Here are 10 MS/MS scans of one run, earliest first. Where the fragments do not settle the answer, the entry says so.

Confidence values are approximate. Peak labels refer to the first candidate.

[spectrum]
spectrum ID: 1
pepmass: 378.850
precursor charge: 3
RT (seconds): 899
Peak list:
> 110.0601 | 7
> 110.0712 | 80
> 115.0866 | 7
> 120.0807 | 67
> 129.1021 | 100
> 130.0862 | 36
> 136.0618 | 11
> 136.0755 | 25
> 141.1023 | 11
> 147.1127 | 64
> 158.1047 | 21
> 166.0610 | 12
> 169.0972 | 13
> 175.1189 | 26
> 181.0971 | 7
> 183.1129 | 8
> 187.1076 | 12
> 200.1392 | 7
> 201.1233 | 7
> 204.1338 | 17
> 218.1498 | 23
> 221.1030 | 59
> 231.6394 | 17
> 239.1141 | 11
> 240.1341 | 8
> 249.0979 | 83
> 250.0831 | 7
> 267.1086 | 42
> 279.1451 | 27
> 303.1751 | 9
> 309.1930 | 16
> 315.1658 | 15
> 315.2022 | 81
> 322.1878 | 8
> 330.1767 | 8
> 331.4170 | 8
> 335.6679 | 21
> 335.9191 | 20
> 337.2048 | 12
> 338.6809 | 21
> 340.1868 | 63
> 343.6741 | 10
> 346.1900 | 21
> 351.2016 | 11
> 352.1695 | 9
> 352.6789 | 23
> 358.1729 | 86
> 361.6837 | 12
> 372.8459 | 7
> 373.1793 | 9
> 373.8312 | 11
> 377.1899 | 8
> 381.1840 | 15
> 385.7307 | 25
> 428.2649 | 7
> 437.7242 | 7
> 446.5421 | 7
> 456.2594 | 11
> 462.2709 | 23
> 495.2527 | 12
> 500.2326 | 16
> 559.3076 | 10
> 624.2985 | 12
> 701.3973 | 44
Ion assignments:
110.07: imm. H
120.08: imm. F
129.10: y1-H2O
130.09: y1-NH3
141.10: int(PA-CO)
147.11: y1
158.10: y3++
169.10: int(PA)
200.14: y2-H2O
201.12: y2-NH3
218.15: y2
231.64: y4++
239.11: a2
249.10: b2-H2O
267.11: b2
315.20: y3
337.20: y6-H3PO4++
346.19: precursor-H3PO4+++
361.68: b6-H3PO4++
372.85: precursor-H2O+++
373.18: precursor-H2O+++ isotope
377.19: y6-H2O++
385.73: y7-H3PO4++
462.27: y4
ID: EHPT[Phospho]KFPAK - strong
Molecular formula: C49H76N13O16P; Organism: Pseudomonas aeruginosa

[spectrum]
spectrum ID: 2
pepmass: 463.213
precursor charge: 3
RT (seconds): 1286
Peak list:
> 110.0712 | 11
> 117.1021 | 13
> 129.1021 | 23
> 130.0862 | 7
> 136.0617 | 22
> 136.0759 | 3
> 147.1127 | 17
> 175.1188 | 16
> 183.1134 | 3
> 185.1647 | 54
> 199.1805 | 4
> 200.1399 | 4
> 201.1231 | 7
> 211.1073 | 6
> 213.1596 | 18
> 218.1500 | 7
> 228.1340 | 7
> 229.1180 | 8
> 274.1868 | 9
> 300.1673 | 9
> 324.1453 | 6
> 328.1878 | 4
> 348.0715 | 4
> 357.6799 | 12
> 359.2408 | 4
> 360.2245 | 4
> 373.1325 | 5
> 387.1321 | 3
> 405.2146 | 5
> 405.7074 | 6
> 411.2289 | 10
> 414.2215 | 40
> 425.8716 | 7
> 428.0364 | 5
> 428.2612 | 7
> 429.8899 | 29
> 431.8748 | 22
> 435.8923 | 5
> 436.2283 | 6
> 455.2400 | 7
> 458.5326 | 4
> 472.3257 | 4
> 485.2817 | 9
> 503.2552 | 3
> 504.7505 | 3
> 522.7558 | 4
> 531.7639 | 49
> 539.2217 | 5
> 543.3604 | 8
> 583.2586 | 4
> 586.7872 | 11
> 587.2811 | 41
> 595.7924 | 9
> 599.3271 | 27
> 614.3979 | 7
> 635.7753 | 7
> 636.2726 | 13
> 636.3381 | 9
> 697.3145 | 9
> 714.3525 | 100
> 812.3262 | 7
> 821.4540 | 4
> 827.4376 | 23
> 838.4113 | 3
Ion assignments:
129.10: y1-H2O
130.09: y1-NH3
147.11: y1
200.14: a2
201.12: y2-NH3
211.11: b2-NH3
218.15: y2
228.13: b2
360.22: y4
405.21: int(KFE)
411.23: y8++
503.26: y10-H3PO4++
531.76: y11-H3PO4++
595.79: y12-H3PO4++
635.78: y12-H2O++
636.27: y12-NH3++
636.34: y6
821.45: y8
ID: VQGS[Phospho]DGKFEAAAK - very strong
Molecular formula: C56H91N16O23P; Organism: Pseudomonas aeruginosa

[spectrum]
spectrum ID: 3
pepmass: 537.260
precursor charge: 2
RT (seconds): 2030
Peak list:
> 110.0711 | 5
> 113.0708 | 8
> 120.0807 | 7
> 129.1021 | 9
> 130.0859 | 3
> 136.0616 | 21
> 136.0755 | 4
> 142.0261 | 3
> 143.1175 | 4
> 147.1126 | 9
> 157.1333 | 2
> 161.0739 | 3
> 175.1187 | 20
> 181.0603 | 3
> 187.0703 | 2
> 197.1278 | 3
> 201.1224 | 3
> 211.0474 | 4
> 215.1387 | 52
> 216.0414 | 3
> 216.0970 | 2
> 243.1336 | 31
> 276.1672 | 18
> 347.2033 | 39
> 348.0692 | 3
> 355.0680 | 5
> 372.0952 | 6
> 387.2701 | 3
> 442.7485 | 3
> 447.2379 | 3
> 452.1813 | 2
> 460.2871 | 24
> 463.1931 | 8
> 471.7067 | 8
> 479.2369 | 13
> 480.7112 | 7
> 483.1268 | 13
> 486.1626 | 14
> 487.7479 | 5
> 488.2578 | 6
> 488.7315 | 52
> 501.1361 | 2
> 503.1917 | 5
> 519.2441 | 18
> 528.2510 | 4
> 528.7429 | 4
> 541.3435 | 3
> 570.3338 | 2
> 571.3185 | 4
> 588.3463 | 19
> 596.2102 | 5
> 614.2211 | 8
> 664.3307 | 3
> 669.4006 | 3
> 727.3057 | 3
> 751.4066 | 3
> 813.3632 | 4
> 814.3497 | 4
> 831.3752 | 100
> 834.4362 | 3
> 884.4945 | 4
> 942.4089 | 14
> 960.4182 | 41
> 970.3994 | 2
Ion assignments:
136.08: imm. Y
175.12: y1
215.14: a2
216.04: imm. Y(ph)
243.13: b2
276.17: y2
347.20: y3
372.10: int(Y[Phospho]Q)
460.29: y4
471.71: y7-H2O++
480.71: y7++
483.13: int(EY[Phospho]Q-H2O)
486.16: b3
501.14: int(EY[Phospho]Q)
528.25: precursor-H2O++
528.74: precursor-NH3++
570.33: y5-H2O
571.32: y5-NH3
588.35: y5
596.21: b4-H2O
614.22: b4
727.31: b5
813.36: y6-H2O
814.35: y6-NH3
831.38: y6
942.41: y7-H2O
960.42: y7
ID: LEY[Phospho]QLATR - strong
Molecular formula: C44H73N12O17P; Organism: Pseudomonas aeruginosa

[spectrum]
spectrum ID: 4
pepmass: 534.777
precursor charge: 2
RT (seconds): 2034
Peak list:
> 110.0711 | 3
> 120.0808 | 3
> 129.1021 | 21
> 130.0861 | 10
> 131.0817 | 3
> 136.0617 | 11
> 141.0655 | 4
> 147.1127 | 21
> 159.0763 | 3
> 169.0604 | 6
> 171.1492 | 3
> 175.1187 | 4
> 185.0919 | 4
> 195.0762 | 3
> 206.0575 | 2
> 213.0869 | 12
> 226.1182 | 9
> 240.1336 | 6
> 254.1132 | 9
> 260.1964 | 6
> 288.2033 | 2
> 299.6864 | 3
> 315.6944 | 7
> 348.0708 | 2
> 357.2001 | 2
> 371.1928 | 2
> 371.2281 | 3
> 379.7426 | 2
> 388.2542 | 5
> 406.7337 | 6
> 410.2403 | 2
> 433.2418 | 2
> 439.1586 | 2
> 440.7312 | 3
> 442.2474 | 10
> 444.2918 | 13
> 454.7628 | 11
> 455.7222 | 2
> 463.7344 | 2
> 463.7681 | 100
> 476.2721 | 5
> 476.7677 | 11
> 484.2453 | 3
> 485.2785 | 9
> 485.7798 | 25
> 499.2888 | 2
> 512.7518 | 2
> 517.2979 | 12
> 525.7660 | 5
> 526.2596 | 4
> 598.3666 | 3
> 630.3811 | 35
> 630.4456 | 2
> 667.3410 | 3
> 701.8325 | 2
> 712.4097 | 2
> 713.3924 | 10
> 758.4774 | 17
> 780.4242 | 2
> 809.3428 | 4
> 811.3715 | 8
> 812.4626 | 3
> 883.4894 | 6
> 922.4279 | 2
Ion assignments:
129.10: y1-H2O
130.09: y1-NH3
147.11: y1
213.09: b2-H3PO4
260.20: y2
315.69: y5++
371.19: int(LEQ)
371.23: y3-NH3
379.74: y6++
388.25: y3
439.16: b3
485.78: precursor-H3PO4++
499.29: y4-H2O
517.30: y4
525.77: precursor-H2O++
526.26: precursor-NH3++
630.38: y5
758.48: y6
809.34: b6
922.43: b7
ID: [Acetyl]-T[Phospho]SKLEQLK - weak / [Acetyl]-TS[Phospho]KLEQLK - very weak
The doubt is over which residue is modified.

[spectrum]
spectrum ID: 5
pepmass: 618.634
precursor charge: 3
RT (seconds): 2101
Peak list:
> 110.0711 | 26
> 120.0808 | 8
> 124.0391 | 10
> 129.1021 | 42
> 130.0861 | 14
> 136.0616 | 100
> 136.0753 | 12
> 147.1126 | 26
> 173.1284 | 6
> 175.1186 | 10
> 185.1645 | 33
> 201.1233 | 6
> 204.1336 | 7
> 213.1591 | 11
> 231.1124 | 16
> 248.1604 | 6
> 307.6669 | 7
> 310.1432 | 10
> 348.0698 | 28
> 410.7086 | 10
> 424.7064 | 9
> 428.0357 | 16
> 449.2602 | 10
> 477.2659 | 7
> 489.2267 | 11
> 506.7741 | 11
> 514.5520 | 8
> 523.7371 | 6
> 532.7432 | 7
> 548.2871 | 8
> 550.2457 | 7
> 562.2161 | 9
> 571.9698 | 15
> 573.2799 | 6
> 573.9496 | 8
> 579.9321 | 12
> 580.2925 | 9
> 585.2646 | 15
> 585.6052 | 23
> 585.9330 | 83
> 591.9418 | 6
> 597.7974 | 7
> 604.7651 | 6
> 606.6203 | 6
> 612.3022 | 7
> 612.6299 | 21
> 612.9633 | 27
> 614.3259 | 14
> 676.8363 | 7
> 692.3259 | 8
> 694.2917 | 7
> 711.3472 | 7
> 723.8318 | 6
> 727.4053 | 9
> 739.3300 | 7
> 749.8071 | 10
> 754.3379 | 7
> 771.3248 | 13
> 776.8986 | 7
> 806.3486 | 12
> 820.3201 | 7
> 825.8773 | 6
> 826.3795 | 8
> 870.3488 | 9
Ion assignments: none made
ID: none found

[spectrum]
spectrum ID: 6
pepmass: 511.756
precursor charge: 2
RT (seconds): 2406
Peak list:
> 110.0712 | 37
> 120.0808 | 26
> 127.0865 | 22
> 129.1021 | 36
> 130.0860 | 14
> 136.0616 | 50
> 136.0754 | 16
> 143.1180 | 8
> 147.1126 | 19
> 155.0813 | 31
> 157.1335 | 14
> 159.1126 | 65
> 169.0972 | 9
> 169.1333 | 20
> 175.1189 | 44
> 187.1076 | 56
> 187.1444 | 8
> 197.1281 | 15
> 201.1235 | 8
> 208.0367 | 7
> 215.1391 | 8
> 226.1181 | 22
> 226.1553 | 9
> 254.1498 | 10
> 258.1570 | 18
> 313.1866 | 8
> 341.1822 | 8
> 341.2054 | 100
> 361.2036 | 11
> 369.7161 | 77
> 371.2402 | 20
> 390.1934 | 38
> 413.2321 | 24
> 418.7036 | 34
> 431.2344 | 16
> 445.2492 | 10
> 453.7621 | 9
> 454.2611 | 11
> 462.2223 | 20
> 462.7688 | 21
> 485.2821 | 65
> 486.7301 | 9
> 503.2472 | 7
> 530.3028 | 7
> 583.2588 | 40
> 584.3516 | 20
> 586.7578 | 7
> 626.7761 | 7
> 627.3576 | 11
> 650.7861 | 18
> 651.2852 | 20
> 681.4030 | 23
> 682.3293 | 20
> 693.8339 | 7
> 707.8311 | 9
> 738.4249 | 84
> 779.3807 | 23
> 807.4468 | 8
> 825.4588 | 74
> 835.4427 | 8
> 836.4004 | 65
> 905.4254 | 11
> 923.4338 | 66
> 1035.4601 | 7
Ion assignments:
127.09: int(GP-CO)
155.08: int(GP)
159.11: a2
169.10: b2-H2O
169.13: int(PV-CO)
175.12: y1
187.11: b2
197.13: int(PV)
226.12: b3-H2O
254.15: int(GPV)
258.16: y2-H3PO4
313.19: a4
341.18: b4
341.21: y6-H3PO4++
369.72: y7-H3PO4++
371.24: y3-H3PO4
390.19: y6++
413.23: y8-H3PO4++
418.70: y7++
462.22: y8++
462.77: precursor-H3PO4++
485.28: y4-H3PO4
503.25: precursor-NH3++
583.26: y4
584.35: y5-H3PO4
681.40: y6-H3PO4
682.33: y5
738.42: y7-H3PO4
779.38: y6
825.46: y8-H3PO4
836.40: y7
905.43: y8-H2O
923.43: y8
ID: VSGPVNLT[Phospho]R - very strong
Molecular formula: C40H72N13O16P; Organism: Pseudomonas aeruginosa

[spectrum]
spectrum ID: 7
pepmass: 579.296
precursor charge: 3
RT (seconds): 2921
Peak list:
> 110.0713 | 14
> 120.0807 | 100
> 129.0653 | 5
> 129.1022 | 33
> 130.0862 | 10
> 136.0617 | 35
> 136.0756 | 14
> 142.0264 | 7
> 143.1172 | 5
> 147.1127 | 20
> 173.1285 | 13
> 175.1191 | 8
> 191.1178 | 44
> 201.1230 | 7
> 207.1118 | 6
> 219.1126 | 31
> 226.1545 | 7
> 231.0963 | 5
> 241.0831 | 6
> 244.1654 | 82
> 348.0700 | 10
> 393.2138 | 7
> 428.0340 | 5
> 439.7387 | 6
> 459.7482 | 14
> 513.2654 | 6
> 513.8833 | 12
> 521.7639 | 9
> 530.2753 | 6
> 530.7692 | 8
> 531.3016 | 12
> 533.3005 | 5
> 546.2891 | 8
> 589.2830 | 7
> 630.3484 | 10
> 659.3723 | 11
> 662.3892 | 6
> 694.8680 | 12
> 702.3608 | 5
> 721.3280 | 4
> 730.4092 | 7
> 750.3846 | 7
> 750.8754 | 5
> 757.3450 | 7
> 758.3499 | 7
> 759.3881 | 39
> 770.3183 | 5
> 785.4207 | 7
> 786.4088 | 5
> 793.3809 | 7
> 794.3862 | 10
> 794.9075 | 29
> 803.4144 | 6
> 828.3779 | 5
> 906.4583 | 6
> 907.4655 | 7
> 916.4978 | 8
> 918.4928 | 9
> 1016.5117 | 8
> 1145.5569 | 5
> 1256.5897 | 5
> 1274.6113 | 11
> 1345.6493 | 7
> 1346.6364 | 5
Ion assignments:
120.08: imm. F
129.07: int(GA)
129.10: y1-H2O
130.09: y1-NH3
147.11: y1
191.12: a2
219.11: b2
226.15: y2-H2O
231.10: int(TE)
244.17: y2
530.28: y15+++
589.28: y5
630.35: y12++
694.87: y13++
702.36: y6
750.38: y14-H2O++
750.88: y14-NH3++
759.39: y14++
794.91: y15++
803.41: y7
916.50: y8
1016.51: b10-H2O
ID: FAEESGAKLTLTEDPK - very strong
Molecular formula: C76H122N18O28; Organism: Pseudomonas aeruginosa

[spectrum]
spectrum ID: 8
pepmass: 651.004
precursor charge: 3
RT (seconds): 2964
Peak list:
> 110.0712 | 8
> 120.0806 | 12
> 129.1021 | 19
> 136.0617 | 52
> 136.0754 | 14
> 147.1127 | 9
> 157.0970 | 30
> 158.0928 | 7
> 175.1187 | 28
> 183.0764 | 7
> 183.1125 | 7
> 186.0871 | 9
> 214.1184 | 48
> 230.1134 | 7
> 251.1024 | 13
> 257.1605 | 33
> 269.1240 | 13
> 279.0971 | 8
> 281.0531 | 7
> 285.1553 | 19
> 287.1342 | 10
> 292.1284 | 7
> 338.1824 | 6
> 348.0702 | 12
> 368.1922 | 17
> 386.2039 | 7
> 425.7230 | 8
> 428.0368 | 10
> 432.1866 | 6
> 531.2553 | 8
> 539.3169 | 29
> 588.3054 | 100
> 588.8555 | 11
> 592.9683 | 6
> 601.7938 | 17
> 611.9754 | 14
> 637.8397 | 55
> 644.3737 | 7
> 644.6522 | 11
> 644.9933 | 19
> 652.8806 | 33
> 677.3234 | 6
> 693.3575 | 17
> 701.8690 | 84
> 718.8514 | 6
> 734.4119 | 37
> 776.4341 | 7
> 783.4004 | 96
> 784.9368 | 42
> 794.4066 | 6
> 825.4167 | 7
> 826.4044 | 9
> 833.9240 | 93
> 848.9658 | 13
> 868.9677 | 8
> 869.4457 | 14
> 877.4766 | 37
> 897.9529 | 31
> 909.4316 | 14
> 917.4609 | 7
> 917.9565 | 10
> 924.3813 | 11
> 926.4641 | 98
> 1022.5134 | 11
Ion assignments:
129.10: a2
136.08: imm. Y
157.10: b2
158.09: y1-NH3
175.12: y1
186.09: int(GGA)
214.12: b3
230.11: int(GAT)
257.16: a4
285.16: b4
287.13: int(GGAT)
292.13: int(YQ)
368.19: b5-H2O
386.20: b5
425.72: y6++
531.26: b6-H2O
539.32: y9-H3PO4++
588.31: y9++
588.86: y10-H3PO4++
637.84: y10++
644.99: precursor-H2O+++
652.88: y11-H3PO4++
677.32: b7
693.36: y11-NH3++
701.87: y11++
734.41: y12-H3PO4++
783.40: y12++
784.94: y13-H3PO4++
825.42: y13-NH3++
833.92: y13++
848.97: y15-H3PO4++
869.45: y14++
877.48: y16-H3PO4++
897.95: y15++
917.46: y16-H2O++
917.96: y16-NH3++
926.46: y16++
ID: VGGATYQVPVEVRPS[Phospho]RR - very strong
Molecular formula: C81H136N27O27P; Organism: Pseudomonas aeruginosa

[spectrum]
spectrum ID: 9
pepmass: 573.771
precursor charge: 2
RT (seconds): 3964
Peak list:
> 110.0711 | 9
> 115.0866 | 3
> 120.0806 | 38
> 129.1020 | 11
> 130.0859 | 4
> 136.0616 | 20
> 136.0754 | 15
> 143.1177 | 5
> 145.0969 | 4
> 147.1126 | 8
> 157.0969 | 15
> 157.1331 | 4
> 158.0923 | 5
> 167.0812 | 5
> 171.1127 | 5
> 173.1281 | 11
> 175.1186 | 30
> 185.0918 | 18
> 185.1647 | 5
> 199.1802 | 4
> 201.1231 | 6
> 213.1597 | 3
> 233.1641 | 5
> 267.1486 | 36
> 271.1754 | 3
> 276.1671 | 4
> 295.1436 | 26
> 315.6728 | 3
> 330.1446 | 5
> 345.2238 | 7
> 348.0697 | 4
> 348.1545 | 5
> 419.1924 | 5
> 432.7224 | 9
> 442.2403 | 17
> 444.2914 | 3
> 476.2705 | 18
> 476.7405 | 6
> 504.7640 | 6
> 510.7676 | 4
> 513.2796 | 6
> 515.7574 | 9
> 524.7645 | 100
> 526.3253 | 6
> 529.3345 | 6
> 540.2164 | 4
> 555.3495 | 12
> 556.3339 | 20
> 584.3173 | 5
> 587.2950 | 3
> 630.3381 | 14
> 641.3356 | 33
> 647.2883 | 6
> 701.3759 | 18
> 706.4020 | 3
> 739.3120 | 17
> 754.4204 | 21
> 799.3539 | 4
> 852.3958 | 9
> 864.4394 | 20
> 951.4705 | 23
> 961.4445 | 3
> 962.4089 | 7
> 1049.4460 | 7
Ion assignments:
120.08: imm. F
158.09: y1-NH3
175.12: y1
267.15: a2
276.17: y2
295.14: b2
442.24: y4-H3PO4
513.28: y5-H3PO4
540.22: y4
584.32: y6-H3PO4
641.34: y7-H3PO4
739.31: y7
754.42: y8-H3PO4
852.40: y8
ID: FFIGAAPS[Phospho]TR - strong / FFIGAAPST[Phospho]R - very weak
The doubt is over which residue is modified.
Molecular formula: C50H76N13O16P; Organism: Pseudomonas aeruginosa

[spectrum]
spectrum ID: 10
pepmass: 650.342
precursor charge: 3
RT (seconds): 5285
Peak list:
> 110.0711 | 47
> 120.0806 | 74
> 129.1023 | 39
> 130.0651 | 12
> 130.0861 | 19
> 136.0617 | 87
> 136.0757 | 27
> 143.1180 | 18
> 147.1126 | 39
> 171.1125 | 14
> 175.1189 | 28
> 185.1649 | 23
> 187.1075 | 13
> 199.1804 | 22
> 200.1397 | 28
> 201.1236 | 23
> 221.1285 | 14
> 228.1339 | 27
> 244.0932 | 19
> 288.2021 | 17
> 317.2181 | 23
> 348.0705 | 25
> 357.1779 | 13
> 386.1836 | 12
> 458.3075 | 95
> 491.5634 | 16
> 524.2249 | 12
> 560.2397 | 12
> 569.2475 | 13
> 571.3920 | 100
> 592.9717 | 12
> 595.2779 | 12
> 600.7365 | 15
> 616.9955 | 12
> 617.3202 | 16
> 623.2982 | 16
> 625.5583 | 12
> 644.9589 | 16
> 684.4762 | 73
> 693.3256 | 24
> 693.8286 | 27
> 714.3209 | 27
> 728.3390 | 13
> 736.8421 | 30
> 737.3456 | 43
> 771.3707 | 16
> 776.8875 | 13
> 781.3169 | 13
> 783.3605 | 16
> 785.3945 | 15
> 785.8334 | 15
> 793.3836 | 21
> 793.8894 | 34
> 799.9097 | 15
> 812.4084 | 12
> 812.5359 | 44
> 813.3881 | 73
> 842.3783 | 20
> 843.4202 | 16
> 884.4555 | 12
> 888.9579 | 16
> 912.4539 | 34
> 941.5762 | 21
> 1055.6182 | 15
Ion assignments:
175.12: y1
288.20: y2
357.18: int(VEQ)
458.31: y4
560.24: b9-H2O++
569.25: b9++
571.39: y5
684.48: y6
737.35: b12-H2O++
781.32: b6
812.54: y7
941.58: y8
1055.62: y9
ID: EKS[Phospho]VEQLNEQLLGLLR - very strong
Molecular formula: C81H142N23O30P; Organism: Pseudomonas aeruginosa

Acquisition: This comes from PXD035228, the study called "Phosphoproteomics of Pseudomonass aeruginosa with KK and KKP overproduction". Sample from Pseudomonas aeruginosa PAO1. Sample conditions: strain: PAO1; genotype: overexpression of pfkA-pfkB-pfpC (KKP) from pHERD20T; treatment: L-arabinose induction; medium: LB with ampicillin. Cleavage enzyme: trypsin. The instrument in this experiment was Q Exactive HF; ions were fragmented by HCD.